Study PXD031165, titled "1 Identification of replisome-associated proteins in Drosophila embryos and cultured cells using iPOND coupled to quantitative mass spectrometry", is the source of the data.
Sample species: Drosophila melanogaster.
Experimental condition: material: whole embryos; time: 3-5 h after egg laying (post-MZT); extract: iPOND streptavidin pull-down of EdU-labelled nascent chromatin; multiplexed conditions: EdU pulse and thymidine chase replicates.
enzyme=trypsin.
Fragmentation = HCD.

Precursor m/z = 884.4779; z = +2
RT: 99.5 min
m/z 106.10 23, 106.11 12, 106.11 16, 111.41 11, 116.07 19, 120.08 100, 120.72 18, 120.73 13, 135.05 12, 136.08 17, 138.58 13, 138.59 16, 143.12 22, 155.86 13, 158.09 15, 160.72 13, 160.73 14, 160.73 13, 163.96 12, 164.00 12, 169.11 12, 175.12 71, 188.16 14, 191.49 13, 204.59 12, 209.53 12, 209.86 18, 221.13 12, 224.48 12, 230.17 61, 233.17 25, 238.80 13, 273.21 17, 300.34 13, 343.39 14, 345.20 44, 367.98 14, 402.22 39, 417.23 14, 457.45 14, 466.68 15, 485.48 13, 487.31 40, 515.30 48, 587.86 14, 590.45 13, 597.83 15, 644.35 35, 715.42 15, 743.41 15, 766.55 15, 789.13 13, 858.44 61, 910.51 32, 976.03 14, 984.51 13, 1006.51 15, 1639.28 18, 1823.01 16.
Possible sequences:
#1 (tmt)-DGIEVDFINTFLR: 0.99
Calculated mass: 1766.9406 Da; Precursor error: +0.4 ppm; Share of listed intensity explained: 46%; Bond coverage: 7 of 12; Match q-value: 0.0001; From protein: LD13611p (anon-EST:Posey113, Q9W4R9); Taxon: Drosophila melanogaster; Observed mass: 1766.941 Da
Ions assigned: {"immonium F": 120.08, "y1-17": 158.09, "y1": 175.12, "whole tag": 230.17, "b1": 345.20, "b2": 402.22, "a3": 487.31, "b3": 515.30, "b4": 644.35, "a5": 715.42, "b5": 743.41, "b6": 858.44, "y7": 910.51}